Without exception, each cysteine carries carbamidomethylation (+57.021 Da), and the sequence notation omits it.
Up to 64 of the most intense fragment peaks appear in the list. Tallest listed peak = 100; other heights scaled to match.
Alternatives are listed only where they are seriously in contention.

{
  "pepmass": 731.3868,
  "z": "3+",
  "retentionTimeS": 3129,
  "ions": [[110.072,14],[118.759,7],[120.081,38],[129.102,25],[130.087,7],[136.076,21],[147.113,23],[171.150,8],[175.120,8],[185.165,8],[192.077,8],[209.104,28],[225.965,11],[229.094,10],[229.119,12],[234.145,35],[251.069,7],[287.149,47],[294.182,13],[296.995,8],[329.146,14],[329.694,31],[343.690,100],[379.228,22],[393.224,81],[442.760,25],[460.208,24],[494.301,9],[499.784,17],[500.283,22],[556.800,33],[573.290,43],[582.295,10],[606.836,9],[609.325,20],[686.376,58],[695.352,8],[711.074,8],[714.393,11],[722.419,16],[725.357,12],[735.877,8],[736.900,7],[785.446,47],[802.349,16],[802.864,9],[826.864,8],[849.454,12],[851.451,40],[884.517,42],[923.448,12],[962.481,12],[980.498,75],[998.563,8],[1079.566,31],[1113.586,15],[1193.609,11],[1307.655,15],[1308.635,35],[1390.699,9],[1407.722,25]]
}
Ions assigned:
mz,ion
147.11,y1
234.15,y2
494.30,y4
609.33,y5
722.42,y6
851.45,y7
980.50,y8
1079.57,y9
1308.64,y11
1407.72,y12
209.10,b2
460.21,b5
573.29,b6
287.15,b6 2+
686.38,b7
343.69,b7 2+
785.45,b8
393.22,b8 2+
884.52,b9
442.76,b9 2+
998.56,b10
499.78,b10 2+
1113.59,b11
606.84,b12 2+
735.88,b14 2+
923.45,b17 2+
129.10,y1-H2O
130.09,y1-NH3
962.48,y8-H2O
1390.70,y12-NH3
695.35,y12-H2O 2+
229.12,VE internal
329.15,VNN(+0.98) internal
110.07,Imm-H
120.08,Imm-F
Possible sequences:
1) AHGGHLLVVNN(+0.98)VEELDFISK: tentative
2) AHGGHLLVVNNVEELDFISK with an M+1 precursor: speculative
3) AHGGHLLVVN(+0.98)NVEELDFISK: speculative
Observed mass: 2191.139 Da

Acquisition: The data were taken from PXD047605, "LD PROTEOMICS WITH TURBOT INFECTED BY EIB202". Species sampled: Scophthalmus maximus. Protein digestion was performed with trypsin. Which instrument and fragmentation? Q Exactive HF and HCD.